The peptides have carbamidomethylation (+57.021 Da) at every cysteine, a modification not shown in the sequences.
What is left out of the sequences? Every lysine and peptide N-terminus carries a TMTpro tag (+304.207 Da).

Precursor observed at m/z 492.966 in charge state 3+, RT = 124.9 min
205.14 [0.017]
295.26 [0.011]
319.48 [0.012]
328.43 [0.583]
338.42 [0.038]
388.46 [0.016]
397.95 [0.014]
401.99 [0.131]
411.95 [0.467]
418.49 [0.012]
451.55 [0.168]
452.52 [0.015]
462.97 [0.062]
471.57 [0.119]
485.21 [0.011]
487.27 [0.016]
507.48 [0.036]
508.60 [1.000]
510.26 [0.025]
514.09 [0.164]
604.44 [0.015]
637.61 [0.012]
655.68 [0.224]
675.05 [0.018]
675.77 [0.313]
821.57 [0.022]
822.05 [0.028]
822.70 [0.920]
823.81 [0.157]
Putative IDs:
1. IWAFFGK, probability 99%
Monoisotopic mass: 1475.8786 Da | Share of listed intensity explained: 90% | Backbone bonds with an ion: 4 of 6 | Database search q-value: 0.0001 | Species: Mus musculus | Observed mass: 1475.876 Da | Residues the ladder does not order: I1-A3
Ion assignments:
205.14 [0.017] = unknown
295.26 [0.011] = unknown
319.48 [0.012] = unknown
328.43 [0.583] = y3^2
338.42 [0.038] = b3^2
388.46 [0.016] = unknown
397.95 [0.014] = unknown
401.99 [0.131] = y4^2
411.95 [0.467] = b4^2
418.49 [0.012] = unknown
451.55 [0.168] = y1
452.52 [0.015] = y1 iso1
462.97 [0.062] = unknown
471.57 [0.119] = unknown
485.21 [0.011] = unknown
487.27 [0.016] = unknown
507.48 [0.036] = unknown
508.60 [1.000] = y2
510.26 [0.025] = unknown
514.09 [0.164] = b6^2
604.44 [0.015] = unknown
637.61 [0.012] = unknown
655.68 [0.224] = y3
675.05 [0.018] = unknown
675.77 [0.313] = b3
821.57 [0.022] = unknown
822.05 [0.028] = unknown
822.70 [0.920] = b4
823.81 [0.157] = b4 iso1

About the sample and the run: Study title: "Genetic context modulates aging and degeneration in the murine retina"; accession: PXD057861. Sample origin: Mus musculus. Proteins were subjected to digestion with trypsin. Recorded with CID fragmentation (instrument: Orbitrap Eclipse). Low-resolution MS/MS; allow 0.5 m/z on fragment masses.